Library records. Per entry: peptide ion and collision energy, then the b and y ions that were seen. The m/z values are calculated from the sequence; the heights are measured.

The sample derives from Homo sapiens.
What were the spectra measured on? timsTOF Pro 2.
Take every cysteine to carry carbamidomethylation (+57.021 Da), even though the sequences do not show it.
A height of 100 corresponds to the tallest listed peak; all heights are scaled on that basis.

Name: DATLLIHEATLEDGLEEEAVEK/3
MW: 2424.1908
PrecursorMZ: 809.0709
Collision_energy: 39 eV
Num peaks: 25
276.1554 85 y2
288.1190 65 b3
375.2238 48 y3
401.2031 15 b4
447.2400 100 b8++
502.2508 82 y9++
514.2872 70 b5
627.3712 59 b6
654.3457 59 b12++
704.3461 70 y6
833.3887 71 y7
893.4727 64 b8
946.4728 50 y8
956.4627 44 y17++
964.5098 55 b9
1003.4942 46 y9
1013.0048 69 y18++
1025.9944 47 b19++
1065.5575 43 b10
1118.5211 65 y10
1178.6416 98 b11
1247.5637 32 y11
1307.6842 30 b12
1422.7111 38 b13
1479.7325 44 b14

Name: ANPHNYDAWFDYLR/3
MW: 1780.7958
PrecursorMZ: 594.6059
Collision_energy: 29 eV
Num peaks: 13
288.2030 81 y2
349.1562 83 b6++
535.2280 65 b9++
566.2933 57 y4
697.3052 49 b6
713.3617 100 y5
750.3387 71 y11++
812.3322 36 b7
855.8866 73 y13++
883.3693 35 b8
899.4410 76 y6
970.4781 40 y7
1069.4486 33 b9

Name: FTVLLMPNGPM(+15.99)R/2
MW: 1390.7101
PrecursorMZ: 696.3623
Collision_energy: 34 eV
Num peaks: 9
348.1918 67 b3
461.2758 58 b4
574.3599 65 b5
687.3243 100 y6
705.4004 33 b6
818.3647 57 y7
931.4488 64 y8
1044.5328 43 y9
1143.6013 33 y10

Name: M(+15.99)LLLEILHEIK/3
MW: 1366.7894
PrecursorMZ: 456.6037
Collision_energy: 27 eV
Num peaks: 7
320.1949 67 y5++
374.2108 100 b3
497.8002 12 y8++
526.2984 36 y4
639.3824 42 y5
752.4665 37 y6
881.5091 32 y7

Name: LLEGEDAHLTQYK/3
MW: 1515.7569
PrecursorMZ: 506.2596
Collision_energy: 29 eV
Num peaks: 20
227.1754 43 b2
310.1761 27 y2
395.2163 31 y6++
430.7349 29 y7++
438.2347 33 y3
488.2484 49 y8++
539.2824 50 y4
540.2720 22 b10++
552.7697 32 y9++
581.2804 57 y10++
645.8017 100 y11++
652.3665 48 y5
702.3437 27 y12++
789.4254 25 y6
860.4625 14 y7
865.4050 16 b8
975.4894 24 y8
1104.5320 20 y9
1161.5535 19 y10
1290.5961 24 y11

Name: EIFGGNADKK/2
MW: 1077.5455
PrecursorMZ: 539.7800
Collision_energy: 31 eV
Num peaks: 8
390.2347 23 y3
461.2718 36 y4
632.3362 36 y6
689.3253 28 b7
689.3577 100 y7
836.4261 43 y8
932.4472 28 b9
949.5101 41 y9

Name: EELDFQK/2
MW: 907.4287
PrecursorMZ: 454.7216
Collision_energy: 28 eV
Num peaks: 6
275.1714 71 y2
422.2398 83 y3
487.2035 69 b4
537.2667 43 y4
650.3508 100 y5
779.3934 39 y6